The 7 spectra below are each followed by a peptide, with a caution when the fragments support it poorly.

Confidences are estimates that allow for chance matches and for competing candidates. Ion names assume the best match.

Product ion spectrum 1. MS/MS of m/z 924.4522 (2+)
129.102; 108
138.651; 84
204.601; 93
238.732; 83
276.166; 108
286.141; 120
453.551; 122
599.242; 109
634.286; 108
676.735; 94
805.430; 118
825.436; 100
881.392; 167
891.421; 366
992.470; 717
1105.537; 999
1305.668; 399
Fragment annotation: y2 +TR at 276.166, y5 +S[Formyl]QD at 634.286, y8 +GTV at 891.421, y9 +T at 992.470, y12 +SIL at 1305.668, b3 +VDA at 286.141
Ranked matches:
  VDAEQSILTGTVS[Formyl]QDTR (confidence 35%)

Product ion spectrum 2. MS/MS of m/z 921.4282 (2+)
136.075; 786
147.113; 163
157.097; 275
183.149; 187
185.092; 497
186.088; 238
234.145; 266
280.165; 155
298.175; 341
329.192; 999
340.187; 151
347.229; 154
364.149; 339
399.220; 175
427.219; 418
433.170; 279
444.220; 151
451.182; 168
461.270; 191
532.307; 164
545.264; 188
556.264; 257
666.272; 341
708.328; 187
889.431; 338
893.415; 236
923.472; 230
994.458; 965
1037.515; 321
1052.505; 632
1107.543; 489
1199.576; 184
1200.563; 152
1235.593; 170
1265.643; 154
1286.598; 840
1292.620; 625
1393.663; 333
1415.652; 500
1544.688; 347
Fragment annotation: y1 +K at 147.113, y2 +S at 234.145, y3 +L at 347.229, y4 +N at 461.270, y5 +A at 532.307, y8 +D[Carbamidomethyl]NA at 889.431, y9 +Y at 1052.505, y10 +F at 1199.576, y11 +S at 1286.598, y12 +E at 1415.652, y12++ at 708.328, y13 +E at 1544.688, b2 +SP at 185.092, b3 +I at 298.175, b4 +E at 427.219, b5 +E at 556.264, b3-H2O at 280.165, a2 at 157.097, internal-NA at 186.088, internal-PIE at 340.187, internal-ESF at 364.149, immonium Y at 136.075
Ranked matches:
  SPIEESFYD[Carbamidomethyl]NAANLSK (confidence 70%)

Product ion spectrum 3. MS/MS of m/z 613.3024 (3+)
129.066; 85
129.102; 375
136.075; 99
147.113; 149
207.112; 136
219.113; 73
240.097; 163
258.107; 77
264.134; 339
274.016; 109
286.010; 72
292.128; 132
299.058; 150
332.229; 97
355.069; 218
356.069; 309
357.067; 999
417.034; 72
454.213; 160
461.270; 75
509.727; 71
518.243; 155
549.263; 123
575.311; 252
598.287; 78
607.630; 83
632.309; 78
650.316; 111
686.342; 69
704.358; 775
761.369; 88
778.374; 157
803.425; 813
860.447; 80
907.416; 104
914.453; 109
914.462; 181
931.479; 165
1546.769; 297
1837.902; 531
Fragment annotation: y1 +K at 147.113, y3 +GK at 332.229, y4 +E at 461.270, y5 +N at 575.311, y6 +E at 704.358, y7 +V at 803.425, y8 +Q at 931.479, y13 at 1546.769, b2 +[Carbamidomethyl]-SF at 292.128, b4 +KE at 549.263, b5 +T at 650.316, b6 +Q at 778.374, b7 +E at 907.416, b7++ at 454.213, b8++ +Q at 518.243, y1-H2O at 129.102, y6-H2O at 686.342, y8-NH3 at 914.462, b5-H2O at 632.309, b8-NH3++ at 509.727, a2 at 264.134, precursor-NH3+++ at 607.630, precursor at 1837.902, internal-QE-H2O at 240.097, internal-QE at 258.107
Ranked matches:
  [Carbamidomethyl]-SFKETQEQVENEGKK (confidence 70%)

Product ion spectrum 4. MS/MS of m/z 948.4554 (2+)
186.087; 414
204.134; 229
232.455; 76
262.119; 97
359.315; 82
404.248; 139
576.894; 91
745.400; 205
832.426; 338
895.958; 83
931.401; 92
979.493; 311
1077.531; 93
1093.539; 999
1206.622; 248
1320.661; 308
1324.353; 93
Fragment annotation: nothing assigned
Ranked matches: not identified

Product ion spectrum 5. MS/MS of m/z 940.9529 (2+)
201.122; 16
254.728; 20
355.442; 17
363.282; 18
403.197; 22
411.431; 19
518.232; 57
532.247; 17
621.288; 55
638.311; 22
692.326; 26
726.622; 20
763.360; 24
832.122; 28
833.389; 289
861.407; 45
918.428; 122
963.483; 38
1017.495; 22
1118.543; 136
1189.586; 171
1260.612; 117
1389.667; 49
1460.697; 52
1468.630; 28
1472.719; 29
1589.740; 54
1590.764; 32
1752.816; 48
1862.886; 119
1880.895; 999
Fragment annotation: y4 at 518.232, y8 at 918.428, y9 +V at 1017.495, y10 +T at 1118.543, y11 +A at 1189.586, y12 +A at 1260.612, y13 +E at 1389.667, y14 +A at 1460.697, y15 +E at 1589.740, y16 +Y at 1752.816, b5 at 621.288, b6 +A at 692.326, b7 +A at 763.360, b9 +TV at 963.483, b3-H2O at 403.197, precursor at 1880.895
Ranked matches:
  KYEAEAATVTEAVNGD[Carbamidomethyl]R (confidence 70%)

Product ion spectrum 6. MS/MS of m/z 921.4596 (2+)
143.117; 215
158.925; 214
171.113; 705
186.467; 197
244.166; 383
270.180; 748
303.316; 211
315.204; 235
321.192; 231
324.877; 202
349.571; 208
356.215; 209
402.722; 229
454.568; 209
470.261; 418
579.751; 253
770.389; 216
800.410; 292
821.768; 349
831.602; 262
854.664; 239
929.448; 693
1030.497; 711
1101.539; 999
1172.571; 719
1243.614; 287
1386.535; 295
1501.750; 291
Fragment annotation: y2 +PK at 244.166, y3 +A at 315.204, y7 at 800.410, y8 +E at 929.448, y9 +T at 1030.497, y10 +A at 1101.539, y11 +A at 1172.571, y12 +A at 1243.614, b2 +AV at 171.113, b3 +V at 270.180, b5 +AE at 470.261, a2 at 143.117
Ranked matches:
  AVVAEEAAATEEVE[Carbamidomethyl]AAPK (confidence 35%)
  AVVAEEAAATEE[Carbamidomethyl]VEAAPK (confidence 35%)

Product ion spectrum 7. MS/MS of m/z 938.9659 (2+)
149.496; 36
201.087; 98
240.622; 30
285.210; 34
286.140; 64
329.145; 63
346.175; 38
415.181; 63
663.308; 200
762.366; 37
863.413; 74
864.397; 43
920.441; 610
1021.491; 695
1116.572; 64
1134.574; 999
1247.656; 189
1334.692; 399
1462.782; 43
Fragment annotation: y5 at 663.308, y6 +V at 762.366, y7 +T at 863.413, y8 +G at 920.441, y9 +T at 1021.491, y10 +L at 1134.574, y11 +I at 1247.656, y12 +S at 1334.692, b3 +VDA at 286.140, b4 +E at 415.181, y10-H2O at 1116.572, internal-AE at 201.087, internal-AEQ at 329.145
Ranked matches:
  VDAEQSILTGTVSQD[Carbamidomethyl]TR (confidence 70%)

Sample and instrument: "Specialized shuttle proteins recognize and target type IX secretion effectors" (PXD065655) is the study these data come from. Sample organism: Flavobacterium johnsoniae. Protease for the digest: trypsin. MS used: Q Exactive Plus. Peaks come from MaxQuant's processed lists, in which most multiply charged fragments are given as 1+.